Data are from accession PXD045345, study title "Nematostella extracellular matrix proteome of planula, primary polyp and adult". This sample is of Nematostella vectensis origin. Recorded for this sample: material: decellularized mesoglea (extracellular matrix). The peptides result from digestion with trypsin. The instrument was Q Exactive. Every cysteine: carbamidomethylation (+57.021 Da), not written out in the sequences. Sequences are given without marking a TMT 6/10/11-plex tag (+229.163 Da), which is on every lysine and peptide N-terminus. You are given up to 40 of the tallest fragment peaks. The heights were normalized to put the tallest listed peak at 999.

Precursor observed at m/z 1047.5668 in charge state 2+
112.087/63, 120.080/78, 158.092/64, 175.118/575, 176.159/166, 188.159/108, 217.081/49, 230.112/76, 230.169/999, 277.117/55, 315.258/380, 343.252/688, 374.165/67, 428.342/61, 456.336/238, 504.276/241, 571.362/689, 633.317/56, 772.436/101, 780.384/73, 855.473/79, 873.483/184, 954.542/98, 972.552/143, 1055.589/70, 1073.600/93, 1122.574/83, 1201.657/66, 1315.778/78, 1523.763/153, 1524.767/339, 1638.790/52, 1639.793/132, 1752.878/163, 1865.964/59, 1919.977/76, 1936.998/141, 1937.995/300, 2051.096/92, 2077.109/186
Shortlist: {"LLDSNTVTQLFELSER": 0.99}
Theoretical neutral mass: 2093.1207 Da
Precursor error: -0.8 ppm
Share of listed intensity explained: 75%
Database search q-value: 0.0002
Source protein: Proteasome subunit alpha type (NEMVEDRAFT_v1g238636, A7RIX7)
Protein's organism: Nematostella vectensis
Order not fixed by the main ion series: S4-N5, L13-E15
Peak identities:
112.087/63 Imm-R-NH3, 120.080/78 Imm-F, 158.092/64 y1-NH3, 175.118/575 y1, 176.159/166 ?, 188.159/108 ?, 217.081/49 int(SE), 230.112/76 int(TQ), 230.169/999 tag ion, 277.117/55 int(FE), 315.258/380 a1, 343.252/688 b1, 374.165/67 y3-NH3, 428.342/61 a2, 456.336/238 b2, 504.276/241 y4, 571.362/689 b3, 633.317/56 y5, 772.436/101 b5, 780.384/73 y6, 855.473/79 b6-H2O, 873.483/184 b6, 954.542/98 b7-H2O, 972.552/143 b7, 1055.589/70 b8-H2O, 1073.600/93 b8, 1122.574/83 y9, 1201.657/66 b9, 1315.778/78 ?, 1523.763/153 y13, 1524.767/339 ?, 1638.790/52 y14, 1639.793/132 ?, 1752.878/163 ?, 1865.964/59 ?, 1919.977/76 ?, 1936.998/141 ?, 1937.995/300 ?, 2051.096/92 ?, 2077.109/186 ?